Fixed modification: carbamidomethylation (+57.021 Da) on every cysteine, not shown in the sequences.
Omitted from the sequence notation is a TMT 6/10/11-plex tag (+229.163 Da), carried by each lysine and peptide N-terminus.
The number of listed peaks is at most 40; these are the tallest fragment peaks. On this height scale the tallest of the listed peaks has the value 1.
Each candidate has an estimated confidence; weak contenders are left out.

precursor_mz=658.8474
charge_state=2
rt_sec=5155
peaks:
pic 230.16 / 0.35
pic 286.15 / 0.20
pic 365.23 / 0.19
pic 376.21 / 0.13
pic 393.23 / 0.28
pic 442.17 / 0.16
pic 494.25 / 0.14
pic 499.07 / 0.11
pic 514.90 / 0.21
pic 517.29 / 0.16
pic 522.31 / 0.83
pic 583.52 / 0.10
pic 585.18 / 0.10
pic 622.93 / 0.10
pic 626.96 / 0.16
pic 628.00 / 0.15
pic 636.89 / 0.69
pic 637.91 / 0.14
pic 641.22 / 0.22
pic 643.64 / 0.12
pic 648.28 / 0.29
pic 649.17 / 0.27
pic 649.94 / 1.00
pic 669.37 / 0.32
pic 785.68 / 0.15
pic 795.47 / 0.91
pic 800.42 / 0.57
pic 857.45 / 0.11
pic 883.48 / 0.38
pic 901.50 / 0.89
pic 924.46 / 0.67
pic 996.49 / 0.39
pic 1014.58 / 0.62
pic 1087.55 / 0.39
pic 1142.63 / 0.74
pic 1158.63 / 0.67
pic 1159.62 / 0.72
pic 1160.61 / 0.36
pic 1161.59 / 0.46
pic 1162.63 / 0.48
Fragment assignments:
649.94,p-H2O^2+
795.47,y6
901.50,b5
522.31,b2
1142.63,b7
924.46,y7
1014.58,b6
800.42,b4
996.49,b6-H2O
883.48,b5-H2O
669.37,b3
648.28,y5
393.23,b1
286.15,y2-NH3
365.23,a1
517.29,y4
494.25,a2
Peptide call: YEFMTIQR
Confidence in the match: 0.99
Monoisotopic mass: 1315.6797 Da
Error: +0.4 ppm
Intensity explained: 57%
Cleavages seen: 7 of 7
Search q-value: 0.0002
Species: Homo sapiens

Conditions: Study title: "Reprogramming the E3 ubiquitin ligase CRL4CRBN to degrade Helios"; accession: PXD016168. Organism(s): Homo sapiens. Sample details: run type: fraction series; strain: Jurkat; material: cells; health: T-cell acute lymphoblastic leukemia cell line; time: 4 hours; tmt channels: vehicle (DMSO) x3, ALV1 1 µM, ALV2 1 µM; fraction: 9. Proteolytic enzyme: trypsin. Data were collected with CID fragmentation on Orbitrap Fusion Lumos. Fragment masses are of low resolution, good to about 0.5 m/z.